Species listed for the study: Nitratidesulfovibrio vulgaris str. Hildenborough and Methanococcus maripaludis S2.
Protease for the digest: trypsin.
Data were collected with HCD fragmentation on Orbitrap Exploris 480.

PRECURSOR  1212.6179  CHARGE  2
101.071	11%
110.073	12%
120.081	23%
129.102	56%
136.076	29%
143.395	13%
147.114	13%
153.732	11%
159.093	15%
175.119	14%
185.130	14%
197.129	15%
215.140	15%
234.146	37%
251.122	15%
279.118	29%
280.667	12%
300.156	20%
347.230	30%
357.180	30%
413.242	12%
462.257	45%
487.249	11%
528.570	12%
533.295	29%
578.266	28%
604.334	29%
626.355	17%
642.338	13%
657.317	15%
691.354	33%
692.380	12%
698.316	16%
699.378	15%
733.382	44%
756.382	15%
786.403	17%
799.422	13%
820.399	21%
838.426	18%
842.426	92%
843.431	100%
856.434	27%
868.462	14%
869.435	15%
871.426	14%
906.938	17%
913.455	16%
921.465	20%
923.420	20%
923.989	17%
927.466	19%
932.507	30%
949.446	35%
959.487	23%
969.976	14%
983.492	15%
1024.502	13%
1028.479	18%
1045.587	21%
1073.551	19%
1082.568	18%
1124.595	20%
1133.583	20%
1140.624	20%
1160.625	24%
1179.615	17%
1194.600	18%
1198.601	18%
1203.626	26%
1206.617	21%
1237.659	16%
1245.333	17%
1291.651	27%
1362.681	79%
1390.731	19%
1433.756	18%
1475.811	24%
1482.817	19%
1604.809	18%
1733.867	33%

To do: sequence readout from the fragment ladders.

With a charge of 2+, the precursor at m/z 1212.6179 amounts to 2423.221 Da as a neutral molecule.

Take water plus a proton (19.018) as the start and read the y series from the C-terminus:
y1 147.114: +128.096 = K
y2 234.146: +87.032 = S
y3 347.230: +113.084 = L/I
y4 462.257: +115.027 = D
y5 533.295: +71.038 = A
y6 604.334: +71.039 = A
y7 733.382: +129.048 = E
y9 932.507: +199.125 = a gap, perhaps A + K
y10 1045.587: +113.080 = L/I
y11 1160.625: +115.038 = D
y12 1291.651: +131.026 = M
y13 1362.681: +71.030 = A
y15 1604.809: +242.128 = a gap, perhaps E + L/I, or K + N
y16 1733.867: +129.058 = E
End of the y ladder to MH+: 690.36 = a gap of unknown composition

Take a proton (1.007) as the start and read the b series from the N-terminus:
b2 279.118: +278.111 = a gap, perhaps F + M
b 578.266: +299.148 = a gap, perhaps L/I + W
b 691.354: +113.088 = L/I
b 820.399: +129.045 = E
b 949.446: +129.047 = E

Between the cleavages of b 949.446 and y 1362.681, by the precursor mass: 113.11 = L/I

Combined: <278.111><299.148>LEELAMDL<199.125>EAADLSK. These steps give only the mass of each gap. L = Leu or Ile.

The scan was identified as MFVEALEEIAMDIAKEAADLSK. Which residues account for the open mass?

278.111 Da is MF, whose residues add up to 278.109.
299.148 Da is VEA, whose residues add up to 299.148.
199.125 Da is AK, whose residues add up to 199.132.
Its calculated mass is 2423.196 Da, and the precursor gives 2423.221.

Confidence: confident, 99%
Peak assignments:
* 1362.681 = y13
* 129.102 = y1-H2O
* 462.257 = y4
* 733.382 = y7
* 234.146 = y2
* 949.446 = b8
* 691.354 = b6
* 1733.867 = y16
* 347.230 = y3
* 932.507 = y9
* 533.295 = y5
* 604.334 = y6
* 279.118 = b2
* 578.266 = b5
* 1291.651 = y12
* 1160.625 = y11
* 959.487 = y18²⁺
* 120.081 = immonium F
* 820.399 = b7
* 1045.587 = y10
* 300.156 = int VEA
* 1073.551 = y20²⁺
* 1604.809 = y15
* 923.989 = y17²⁺
* 251.122 = a2
* 147.114 = y1
* 413.242 = int VEAL